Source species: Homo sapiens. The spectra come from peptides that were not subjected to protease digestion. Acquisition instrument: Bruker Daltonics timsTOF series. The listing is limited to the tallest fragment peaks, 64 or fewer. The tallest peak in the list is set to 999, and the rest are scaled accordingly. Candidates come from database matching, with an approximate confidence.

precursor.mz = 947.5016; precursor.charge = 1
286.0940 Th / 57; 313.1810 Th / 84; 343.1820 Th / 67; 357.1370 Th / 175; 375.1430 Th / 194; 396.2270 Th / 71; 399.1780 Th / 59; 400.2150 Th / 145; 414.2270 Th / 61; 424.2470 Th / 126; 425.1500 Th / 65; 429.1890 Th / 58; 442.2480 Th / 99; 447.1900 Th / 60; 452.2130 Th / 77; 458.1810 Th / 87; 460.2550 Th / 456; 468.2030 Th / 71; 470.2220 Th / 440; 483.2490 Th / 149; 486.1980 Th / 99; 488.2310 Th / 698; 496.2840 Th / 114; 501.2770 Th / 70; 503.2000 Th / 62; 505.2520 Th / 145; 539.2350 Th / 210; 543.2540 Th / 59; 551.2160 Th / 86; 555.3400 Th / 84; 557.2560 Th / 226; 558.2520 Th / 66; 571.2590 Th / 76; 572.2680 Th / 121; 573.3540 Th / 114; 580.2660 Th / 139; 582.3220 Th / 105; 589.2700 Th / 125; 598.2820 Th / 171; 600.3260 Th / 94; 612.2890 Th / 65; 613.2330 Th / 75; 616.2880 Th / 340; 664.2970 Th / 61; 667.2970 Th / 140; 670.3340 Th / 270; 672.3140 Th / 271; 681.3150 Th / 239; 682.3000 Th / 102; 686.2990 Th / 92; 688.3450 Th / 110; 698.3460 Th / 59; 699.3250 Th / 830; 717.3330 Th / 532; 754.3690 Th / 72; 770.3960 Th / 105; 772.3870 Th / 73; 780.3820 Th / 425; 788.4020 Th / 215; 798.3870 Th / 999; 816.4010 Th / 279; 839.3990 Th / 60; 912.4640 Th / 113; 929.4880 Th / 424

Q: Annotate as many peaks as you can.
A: 573.3540 (y5), 375.1430 (b4), 488.2310 (b5), 616.2880 (b6), 717.3330 (b7), 816.4010 (b8), 555.3400 (y5-18), 357.1370 (b4-18), 470.2220 (b5-18), 598.2820 (b6-18), 699.3250 (b7-18), 798.3870 (b8-18), 788.4020 (a8), 929.4880 (precursor-18), 313.1810 (internal ALQ), 400.2150 (internal SALQ), 414.2270 (internal ALQT)

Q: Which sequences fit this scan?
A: {"SESALQTVI": "near certain"}

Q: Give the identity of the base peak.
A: Assignment for m/z 798.3870: b8-18, i.e. the first 8 residues (SESALQTV), charge 1+ after loss of water.

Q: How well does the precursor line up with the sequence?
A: Error -3.0 ppm vs. calculated m/z 947.5044.

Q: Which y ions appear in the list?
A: y5.